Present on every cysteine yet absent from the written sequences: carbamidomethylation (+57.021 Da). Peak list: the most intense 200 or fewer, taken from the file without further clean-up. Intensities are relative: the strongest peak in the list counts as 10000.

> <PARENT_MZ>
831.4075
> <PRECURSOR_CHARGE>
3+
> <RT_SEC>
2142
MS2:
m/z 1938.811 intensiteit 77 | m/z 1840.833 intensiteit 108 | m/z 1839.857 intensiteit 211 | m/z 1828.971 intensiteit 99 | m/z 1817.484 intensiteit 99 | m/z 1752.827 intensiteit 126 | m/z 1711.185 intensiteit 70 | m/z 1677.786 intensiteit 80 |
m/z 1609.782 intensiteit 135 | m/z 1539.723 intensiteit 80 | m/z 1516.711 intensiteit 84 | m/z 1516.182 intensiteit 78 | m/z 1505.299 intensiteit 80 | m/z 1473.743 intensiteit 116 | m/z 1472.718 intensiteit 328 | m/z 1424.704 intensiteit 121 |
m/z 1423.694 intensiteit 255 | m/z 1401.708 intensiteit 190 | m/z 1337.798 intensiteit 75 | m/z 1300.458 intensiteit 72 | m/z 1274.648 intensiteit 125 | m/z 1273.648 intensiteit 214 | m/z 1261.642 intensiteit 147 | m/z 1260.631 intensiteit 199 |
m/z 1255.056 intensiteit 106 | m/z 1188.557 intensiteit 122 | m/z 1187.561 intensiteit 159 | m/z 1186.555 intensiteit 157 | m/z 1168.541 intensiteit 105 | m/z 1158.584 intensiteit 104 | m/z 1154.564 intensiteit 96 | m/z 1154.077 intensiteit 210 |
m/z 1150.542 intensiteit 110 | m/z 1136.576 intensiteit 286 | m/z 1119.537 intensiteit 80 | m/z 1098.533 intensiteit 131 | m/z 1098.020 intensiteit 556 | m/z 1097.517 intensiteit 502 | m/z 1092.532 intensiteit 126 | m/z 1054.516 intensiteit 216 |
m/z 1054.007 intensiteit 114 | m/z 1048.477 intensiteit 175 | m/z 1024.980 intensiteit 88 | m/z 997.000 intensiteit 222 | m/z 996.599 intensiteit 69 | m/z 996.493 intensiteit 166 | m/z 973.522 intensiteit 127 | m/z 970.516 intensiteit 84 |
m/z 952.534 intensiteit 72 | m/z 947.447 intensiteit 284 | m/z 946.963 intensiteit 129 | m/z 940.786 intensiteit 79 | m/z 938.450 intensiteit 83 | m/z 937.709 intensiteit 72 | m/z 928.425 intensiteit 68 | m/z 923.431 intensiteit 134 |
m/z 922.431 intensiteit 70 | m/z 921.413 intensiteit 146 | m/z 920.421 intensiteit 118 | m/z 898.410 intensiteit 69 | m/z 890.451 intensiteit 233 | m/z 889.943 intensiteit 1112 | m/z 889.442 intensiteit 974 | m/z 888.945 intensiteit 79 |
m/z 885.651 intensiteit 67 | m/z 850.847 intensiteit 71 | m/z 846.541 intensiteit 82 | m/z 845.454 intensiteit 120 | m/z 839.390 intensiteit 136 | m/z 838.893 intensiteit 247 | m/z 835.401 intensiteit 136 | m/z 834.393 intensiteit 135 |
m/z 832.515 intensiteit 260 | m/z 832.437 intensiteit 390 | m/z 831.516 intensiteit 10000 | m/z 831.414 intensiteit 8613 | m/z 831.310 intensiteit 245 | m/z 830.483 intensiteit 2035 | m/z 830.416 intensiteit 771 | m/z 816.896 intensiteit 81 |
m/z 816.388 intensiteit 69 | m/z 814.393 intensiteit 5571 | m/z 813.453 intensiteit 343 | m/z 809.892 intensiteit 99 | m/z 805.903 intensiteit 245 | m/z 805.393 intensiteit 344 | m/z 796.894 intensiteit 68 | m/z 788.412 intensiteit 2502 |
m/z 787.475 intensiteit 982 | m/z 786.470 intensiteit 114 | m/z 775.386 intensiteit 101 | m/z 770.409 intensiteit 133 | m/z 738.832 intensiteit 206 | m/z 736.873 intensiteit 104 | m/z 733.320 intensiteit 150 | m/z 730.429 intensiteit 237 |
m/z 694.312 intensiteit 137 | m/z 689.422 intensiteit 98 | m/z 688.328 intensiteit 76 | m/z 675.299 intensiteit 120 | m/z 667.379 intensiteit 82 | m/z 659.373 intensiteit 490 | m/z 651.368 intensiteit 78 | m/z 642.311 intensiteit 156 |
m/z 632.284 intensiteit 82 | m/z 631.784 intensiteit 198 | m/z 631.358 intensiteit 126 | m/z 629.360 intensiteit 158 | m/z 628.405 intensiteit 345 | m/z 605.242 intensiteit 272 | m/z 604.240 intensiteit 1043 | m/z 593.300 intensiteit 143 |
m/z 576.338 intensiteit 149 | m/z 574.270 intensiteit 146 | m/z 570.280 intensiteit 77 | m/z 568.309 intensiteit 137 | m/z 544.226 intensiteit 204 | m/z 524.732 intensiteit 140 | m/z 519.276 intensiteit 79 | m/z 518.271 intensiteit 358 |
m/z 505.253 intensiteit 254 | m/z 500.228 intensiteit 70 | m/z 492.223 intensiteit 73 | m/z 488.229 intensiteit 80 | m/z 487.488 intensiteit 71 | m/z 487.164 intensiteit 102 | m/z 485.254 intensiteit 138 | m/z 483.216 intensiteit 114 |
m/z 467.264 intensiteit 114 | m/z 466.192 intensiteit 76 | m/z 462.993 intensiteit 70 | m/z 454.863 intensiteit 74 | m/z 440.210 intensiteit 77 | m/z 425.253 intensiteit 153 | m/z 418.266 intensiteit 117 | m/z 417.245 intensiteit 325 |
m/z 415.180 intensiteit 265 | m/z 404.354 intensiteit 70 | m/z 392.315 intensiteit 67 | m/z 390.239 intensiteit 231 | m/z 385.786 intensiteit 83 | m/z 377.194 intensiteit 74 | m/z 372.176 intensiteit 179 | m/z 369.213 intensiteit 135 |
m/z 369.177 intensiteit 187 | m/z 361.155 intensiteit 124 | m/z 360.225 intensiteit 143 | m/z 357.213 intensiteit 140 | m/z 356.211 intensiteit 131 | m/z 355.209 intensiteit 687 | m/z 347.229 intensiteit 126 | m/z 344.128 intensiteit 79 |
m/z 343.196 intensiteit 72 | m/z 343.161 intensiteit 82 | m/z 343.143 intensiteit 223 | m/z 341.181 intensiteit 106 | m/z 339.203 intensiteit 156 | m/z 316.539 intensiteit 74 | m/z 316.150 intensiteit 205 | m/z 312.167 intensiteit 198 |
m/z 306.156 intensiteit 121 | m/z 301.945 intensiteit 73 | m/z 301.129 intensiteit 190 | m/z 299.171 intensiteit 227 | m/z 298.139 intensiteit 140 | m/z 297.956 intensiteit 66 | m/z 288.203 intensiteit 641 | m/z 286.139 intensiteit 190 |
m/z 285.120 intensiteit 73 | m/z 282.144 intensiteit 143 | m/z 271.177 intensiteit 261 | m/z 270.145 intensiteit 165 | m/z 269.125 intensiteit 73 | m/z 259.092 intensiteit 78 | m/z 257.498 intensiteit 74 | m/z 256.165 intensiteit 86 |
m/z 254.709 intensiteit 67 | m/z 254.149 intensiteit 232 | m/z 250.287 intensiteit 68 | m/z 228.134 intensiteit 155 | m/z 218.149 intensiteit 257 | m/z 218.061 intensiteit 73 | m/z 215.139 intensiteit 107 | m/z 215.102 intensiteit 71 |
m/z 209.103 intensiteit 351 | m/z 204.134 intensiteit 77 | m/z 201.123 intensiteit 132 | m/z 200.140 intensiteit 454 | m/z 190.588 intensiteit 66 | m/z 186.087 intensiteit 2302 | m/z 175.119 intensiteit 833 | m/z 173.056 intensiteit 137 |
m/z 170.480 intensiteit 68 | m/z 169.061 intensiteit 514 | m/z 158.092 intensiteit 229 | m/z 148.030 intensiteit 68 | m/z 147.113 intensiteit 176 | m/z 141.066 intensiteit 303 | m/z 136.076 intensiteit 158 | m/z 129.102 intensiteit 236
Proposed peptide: ANISDVDPAHAQHYQDVLYHAK [0.99]
Mods: none; Formula: C110H162N32O35; Theoretical neutral mass: 2491.1880 Da; Mass error: +5.1 ppm; Explained intensity: 23%; Bonds covered: 19 of 21; Protein match: Ras GTPase-activating-like protein IQGAP2 (IQGAP2, Q13576); Position in protein: 481-502; Protein's organism: Homo sapiens; Precursor neutral mass: 2491.201 Da
Peak annotations: b2 = 186.087; y15(2+) 13C = 889.943; y15(2+) = 889.442; y3 = 355.209; y19(2+) 13C = 1098.020; b2-NH3 = 169.061; y19(2+) = 1097.517; y2-H2O = 200.140; y4 = 518.271; y13(2+) = 805.393; y12 = 1472.718; y9 = 1136.576; a3 = 271.177; y2 = 218.149; PAHAQ internal = 505.253; y6 = 730.429; y1-H2O = 129.102; y15(2+) 13C2 = 890.451; a2 = 158.092; b3 = 299.171; y17(2+) 13C = 997.000; y18(2+) 13C = 1054.516; y10 = 1273.648; y20(2+) = 1154.077; ISD internal = 316.150; y11 = 1401.708; b4-NH3 = 369.177; y1 = 147.113; y17(2+) = 996.493; imm. Y = 136.076; PAHAQH internal = 642.311; b3-NH3 = 282.144; ISD-H2O internal = 298.139; LYHA internal = 485.254; y13 = 1609.782; y2-NH3 = 201.123; y3 13C = 356.211; y16(2+) = 946.963; y8 = 973.522; y5 = 631.358; y10 13C = 1274.648; PAH internal = 306.156; y7 = 845.454; b5-H2O = 483.216; y18(2+) = 1054.007; y12(2+) = 736.873; y16-NH3(2+) = 938.450; QDV internal = 343.161; y9-NH3 = 1119.537; y4 13C = 519.276; PAHA internal = 377.194; AQHY internal = 500.228; b17-H2O(2+) = 922.431; y13-NH3(2+) = 796.894

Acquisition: organism=Homo sapiens. Recorded for this sample: clinical group: histologically normal; time: adult; material: monocytes; extract: basic reversed-phase peptide fractionation; method: basic reversed-phase fractionation, LTQ Orbitrap Elite; fraction: 06. Fragment ions were generated by HCD.